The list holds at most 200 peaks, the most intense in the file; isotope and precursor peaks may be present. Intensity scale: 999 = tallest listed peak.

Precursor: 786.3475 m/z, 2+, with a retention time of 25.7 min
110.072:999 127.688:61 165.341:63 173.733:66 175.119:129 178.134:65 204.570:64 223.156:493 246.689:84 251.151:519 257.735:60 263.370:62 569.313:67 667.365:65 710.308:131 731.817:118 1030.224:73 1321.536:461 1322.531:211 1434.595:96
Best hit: HLGEFYDEEYNR (fairly high, 90%)
PTMs: none
Theoretical neutral mass: 1570.6688 Da
Precursor error: +7.4 ppm
Bonds covered: 3 of 11
Species: Pyrococcus furiosus
Measured neutral mass: 1570.680 Da
Peak assignments:
mz,ion
175.12,y1+
710.31,y5+
1321.54,y10+
251.15,b2+
223.16,a2+
110.07,imm. H
1322.53,y10+ iso1

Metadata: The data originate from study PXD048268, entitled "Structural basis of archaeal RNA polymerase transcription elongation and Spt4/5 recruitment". Derived from Pyrococcus furiosus. His-tag pulldown on MagneHis beads from lysed cells, acetone precipitation, SDS-PAGE with 23 gel slices, in-gel trypsin digestion, C18 nanoLC, Q Exactive HF DDA Top30; Mascot-merged results per lane. Sample details: material: His-tag affinity eluate from cell lysate; genotype: His-tagged rpoD (RNA polymerase subunit D); treatment: pulldown bait: His-tagged RNA polymerase; time: 12 hours growth; medium: half-strength SME with yeast extract, peptone, pyruvate; setting: 95 °C, anaerobic. enzyme=trypsin. The data come from Q Exactive HF.